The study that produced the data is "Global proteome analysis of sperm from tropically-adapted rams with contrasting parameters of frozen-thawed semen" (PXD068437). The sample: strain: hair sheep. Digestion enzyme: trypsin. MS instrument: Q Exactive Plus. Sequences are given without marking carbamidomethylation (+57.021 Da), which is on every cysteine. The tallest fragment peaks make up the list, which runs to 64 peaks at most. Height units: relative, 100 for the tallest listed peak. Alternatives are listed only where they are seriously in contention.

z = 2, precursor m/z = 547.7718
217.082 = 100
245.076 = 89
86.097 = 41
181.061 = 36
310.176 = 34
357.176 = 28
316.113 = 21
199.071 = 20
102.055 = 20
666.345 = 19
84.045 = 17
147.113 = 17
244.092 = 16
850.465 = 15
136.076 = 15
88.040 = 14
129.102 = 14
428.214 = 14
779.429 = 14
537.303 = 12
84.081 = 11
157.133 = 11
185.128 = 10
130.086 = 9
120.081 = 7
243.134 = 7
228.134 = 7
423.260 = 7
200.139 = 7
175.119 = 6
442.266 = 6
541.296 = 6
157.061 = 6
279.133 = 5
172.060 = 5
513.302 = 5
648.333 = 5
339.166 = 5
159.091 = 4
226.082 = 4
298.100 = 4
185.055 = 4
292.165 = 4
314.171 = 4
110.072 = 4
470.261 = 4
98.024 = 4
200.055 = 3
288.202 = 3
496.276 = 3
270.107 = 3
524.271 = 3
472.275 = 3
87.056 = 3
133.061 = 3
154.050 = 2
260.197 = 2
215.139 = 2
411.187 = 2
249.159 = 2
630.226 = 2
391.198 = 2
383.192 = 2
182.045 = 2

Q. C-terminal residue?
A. K, lysine.

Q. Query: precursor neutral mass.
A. Take the m/z, subtract 1.00728, multiply what remains by 2, and you get 1093.529 Da.

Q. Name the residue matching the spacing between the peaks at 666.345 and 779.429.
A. The residue matching the gap of 113.084 is leucine or isoleucine (L/I), residue mass 113.084.

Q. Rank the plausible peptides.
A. DEALENIYK
Reliability: 99%
Not ruled out: none

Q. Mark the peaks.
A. 217.082 (a2), 245.076 (b2), 86.097 (L/I immonium), 310.176 (y2), 357.176 (internal LEN), 316.113 (b3), 102.055 (E immonium), 666.345 (y5), 84.045 (E-H2O immonium), 147.113 (y1), 244.092 (internal EN), 850.465 (y7), 136.076 (Y immonium), 88.040 (a1), 129.102 (y1-H2O), 428.214 (internal ALEN), 779.429 (y6), 537.303 (y4), 84.081 (K-NH3 immonium), 157.133 (internal AL-CO), 185.128 (internal AL), 130.086 (y1-NH3), 243.134 (internal LE), 228.134 (internal NI), 423.260 (y3), 200.139 (internal NI-CO), 648.333 (y5-H2O), 339.166 (internal LEN-H2O), 226.082 (internal EN-H2O), 298.100 (b3-H2O), 292.165 (y2-H2O), 314.171 (internal EAL), 470.261 (internal LENI), 87.056 (N immonium), 215.139 (internal LE-CO), 411.187 (b4-H2O), 391.198 (internal NIY)